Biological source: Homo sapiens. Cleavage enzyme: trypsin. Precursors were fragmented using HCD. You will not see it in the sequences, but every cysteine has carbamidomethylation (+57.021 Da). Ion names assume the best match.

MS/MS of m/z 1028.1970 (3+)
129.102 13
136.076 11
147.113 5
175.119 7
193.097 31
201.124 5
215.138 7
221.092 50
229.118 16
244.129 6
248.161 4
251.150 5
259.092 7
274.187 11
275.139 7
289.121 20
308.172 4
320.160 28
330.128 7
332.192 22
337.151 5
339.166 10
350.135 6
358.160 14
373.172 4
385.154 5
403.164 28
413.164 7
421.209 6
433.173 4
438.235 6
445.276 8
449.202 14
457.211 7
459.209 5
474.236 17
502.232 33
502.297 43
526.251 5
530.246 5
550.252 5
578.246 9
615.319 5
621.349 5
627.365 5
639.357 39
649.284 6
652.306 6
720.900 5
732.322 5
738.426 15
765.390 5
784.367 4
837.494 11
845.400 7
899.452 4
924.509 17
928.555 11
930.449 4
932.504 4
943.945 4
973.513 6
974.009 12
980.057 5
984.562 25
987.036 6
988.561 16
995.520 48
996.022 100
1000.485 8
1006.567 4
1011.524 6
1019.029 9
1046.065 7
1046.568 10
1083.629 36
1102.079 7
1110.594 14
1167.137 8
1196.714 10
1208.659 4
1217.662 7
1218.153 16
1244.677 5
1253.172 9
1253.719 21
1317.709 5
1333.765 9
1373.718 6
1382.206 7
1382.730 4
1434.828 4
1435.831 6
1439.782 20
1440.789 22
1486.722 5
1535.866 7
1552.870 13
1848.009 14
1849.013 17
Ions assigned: y1 +K (147.113); y3 +GQ (332.192); y4 +I (445.276); y5 +G (502.297); y6 +H (639.357); y7 +V (738.426); y8 +V (837.494); y9 +F (984.562); y10 +V (1083.629); y11 +I (1196.714); y12 +H (1333.765); y13 +T (1434.828); y14 +T (1535.866); y17 +PSQ (1848.009); y17 2+ (924.509); y18 2+ +K (988.561); y19 2+ +D (1046.065); y20 2+ +E (1110.594); y21 2+ +L (1167.137); y22 2+ +T (1217.662); y23 2+ +A (1253.172); y25 2+ +EE (1382.206); b2 +GY (221.092); b3 +V (320.160); b4 +E (449.202); b5 +E (578.246); b6 +A (649.284); b17 2+ (943.945); b18 2+ +I (1000.485); y1-H2O (129.102); y20-NH3 2+ (1102.079); y22-H2O 2+ (1208.659); b7-H2O (732.322); b8-H2O (845.400); a2 (193.097); a4 (421.209); a5 (550.252); int VE-CO (201.124); int TL (215.138); int VE (229.118); int DK (244.129); int HI (251.150); int EE (259.092); int HGI (308.172); int EEA (330.128); int VEE (358.160); int EDK (373.172); int TLED (459.209); int PSQTTH (652.306); Imm-Y (136.076); y19 2+ 13C (1046.568); y22 2+ 13C (1218.153); y13 13C (1435.831); y17 13C (1849.013)
Likeliest peptide: GYVEEATLEDKPSQTTHIVFVVHGIGQK [0.99]
PTMs: none; Chemical formula: C138H216N36O44; Error: -2.6 ppm; Cleavages seen: 23 of 27; Protein match: Phospholipase DDHD1 (DDHD1, Q8NEL9); Residues: 391-418; Species: Homo sapiens; Measured neutral mass: 3081.569 Da; Residues whose order the peaks leave open: G1-Y2, P12-Q14, G26-Q27